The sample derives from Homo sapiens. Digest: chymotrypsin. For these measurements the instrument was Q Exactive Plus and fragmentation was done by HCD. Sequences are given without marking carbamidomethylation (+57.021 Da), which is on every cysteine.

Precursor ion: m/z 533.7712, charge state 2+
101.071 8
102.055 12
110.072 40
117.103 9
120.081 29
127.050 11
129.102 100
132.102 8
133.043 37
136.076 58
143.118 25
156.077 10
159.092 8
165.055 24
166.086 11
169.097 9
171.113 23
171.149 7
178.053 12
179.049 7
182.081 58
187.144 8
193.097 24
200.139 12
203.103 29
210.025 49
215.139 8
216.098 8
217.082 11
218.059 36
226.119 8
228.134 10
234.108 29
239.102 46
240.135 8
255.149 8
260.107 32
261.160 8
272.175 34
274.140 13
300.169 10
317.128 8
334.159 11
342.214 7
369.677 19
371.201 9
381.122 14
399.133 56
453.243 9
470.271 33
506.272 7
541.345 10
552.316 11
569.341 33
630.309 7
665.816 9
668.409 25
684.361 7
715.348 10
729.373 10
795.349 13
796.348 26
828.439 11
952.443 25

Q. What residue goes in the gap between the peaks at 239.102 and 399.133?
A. Subtraction gives 160.031, which matches the residue mass of cysteine (C) with carbamidomethylation (160.031).

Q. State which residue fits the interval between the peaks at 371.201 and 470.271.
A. The spacing of 99.070 matches valine (V), whose residue mass is 99.068.

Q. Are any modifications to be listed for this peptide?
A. No reportable modification.

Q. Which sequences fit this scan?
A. GGKQVVVCGY (0.99)

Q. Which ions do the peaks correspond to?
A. [(182.081, "y1"), (239.102, "y2"), (399.133, "y3"), (371.201, "b4"), (470.271, "b5"), (569.341, "b6"), (668.409, "b7"), (828.439, "b8"), (381.122, "y3-18"), (226.119, "b3-17"), (453.243, "b5-17"), (552.316, "b6-17"), (541.345, "a6"), (317.128, "internal VCG"), (101.071, "immonium Q"), (133.043, "immonium C(cam)"), (136.076, "immonium Y")]

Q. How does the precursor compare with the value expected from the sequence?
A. Taking 533.7711 as the calculated m/z, the error equals +0.1 ppm.